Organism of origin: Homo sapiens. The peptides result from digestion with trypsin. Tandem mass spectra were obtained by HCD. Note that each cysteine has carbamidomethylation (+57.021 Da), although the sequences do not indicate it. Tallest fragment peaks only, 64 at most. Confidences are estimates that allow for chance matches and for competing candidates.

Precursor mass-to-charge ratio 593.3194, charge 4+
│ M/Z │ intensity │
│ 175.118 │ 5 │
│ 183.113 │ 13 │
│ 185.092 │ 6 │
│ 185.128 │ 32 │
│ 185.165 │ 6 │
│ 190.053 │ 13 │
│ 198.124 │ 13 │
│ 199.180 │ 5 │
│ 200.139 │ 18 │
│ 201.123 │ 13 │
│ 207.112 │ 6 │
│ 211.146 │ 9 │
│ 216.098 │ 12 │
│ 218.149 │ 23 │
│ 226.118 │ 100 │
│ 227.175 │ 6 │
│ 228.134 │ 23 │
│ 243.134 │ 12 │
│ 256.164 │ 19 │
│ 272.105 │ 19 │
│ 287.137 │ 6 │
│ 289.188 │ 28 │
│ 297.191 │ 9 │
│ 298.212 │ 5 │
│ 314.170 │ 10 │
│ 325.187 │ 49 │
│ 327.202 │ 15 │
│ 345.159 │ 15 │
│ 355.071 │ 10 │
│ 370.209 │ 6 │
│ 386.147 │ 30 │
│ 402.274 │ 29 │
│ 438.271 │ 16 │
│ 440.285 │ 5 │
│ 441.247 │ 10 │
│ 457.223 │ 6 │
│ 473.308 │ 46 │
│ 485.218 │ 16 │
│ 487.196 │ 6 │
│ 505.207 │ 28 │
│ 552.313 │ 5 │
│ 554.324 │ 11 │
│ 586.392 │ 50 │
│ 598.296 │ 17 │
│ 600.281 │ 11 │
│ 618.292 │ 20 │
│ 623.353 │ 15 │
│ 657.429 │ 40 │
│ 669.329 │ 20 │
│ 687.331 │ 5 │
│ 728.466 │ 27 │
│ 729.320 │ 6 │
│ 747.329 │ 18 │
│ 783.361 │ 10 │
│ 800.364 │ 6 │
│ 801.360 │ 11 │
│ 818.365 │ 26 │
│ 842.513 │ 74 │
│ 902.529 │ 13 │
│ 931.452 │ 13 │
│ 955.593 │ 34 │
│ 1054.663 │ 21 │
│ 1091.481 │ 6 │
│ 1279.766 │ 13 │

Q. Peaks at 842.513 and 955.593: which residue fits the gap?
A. With a residue mass of 113.084, leucine or isoleucine (L/I) matches the gap of 113.080.

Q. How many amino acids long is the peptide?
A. 23 residues.

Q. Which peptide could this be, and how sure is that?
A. MSASQLEALCPQVINAALALAAK - 0.99

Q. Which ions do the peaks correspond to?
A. y2 at 218.149, y3 at 289.188, y4 at 402.274, y5 at 473.308, y6 at 586.392, y7 at 657.429, y8 at 728.466, y9 at 842.513, y10 at 955.593, y11 at 1054.663, y13 at 1279.766, b5 at 505.207, b6 at 618.292, b7 at 747.329, b8 at 818.365, b9 at 931.452, b10 at 1091.481, y2-H2O at 200.139, y2-NH3 at 201.123, b3-H2O at 272.105, b5-H2O at 487.196, b6-H2O at 600.281, b7-H2O at 729.320, b8-H2O at 800.364, internal AL at 185.128, internal PQ-CO at 198.124, internal SQ at 216.098, internal PQ at 226.118, internal QV at 228.134, internal LE at 243.134, internal AAL at 256.164, internal ASQ at 287.137, internal LAL at 298.212, internal LEA at 314.170, internal PQV at 325.187, internal VIN at 327.202, internal ALC at 345.159, internal INAA at 370.209, internal CPQ at 386.147, internal PQVI at 438.271, internal CPQV at 485.218, internal PQVIN at 552.313, internal PQVINA at 623.353

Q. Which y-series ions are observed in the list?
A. y2, y3, y4, y5, y6, y7, y8, y9, y10, y11 and y13.

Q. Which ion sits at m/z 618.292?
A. m/z 618.292 is due to b6, that is, the first 6 residues (MSASQL), charge 1+.

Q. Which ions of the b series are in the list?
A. b5, b6, b7, b8, b9 and b10.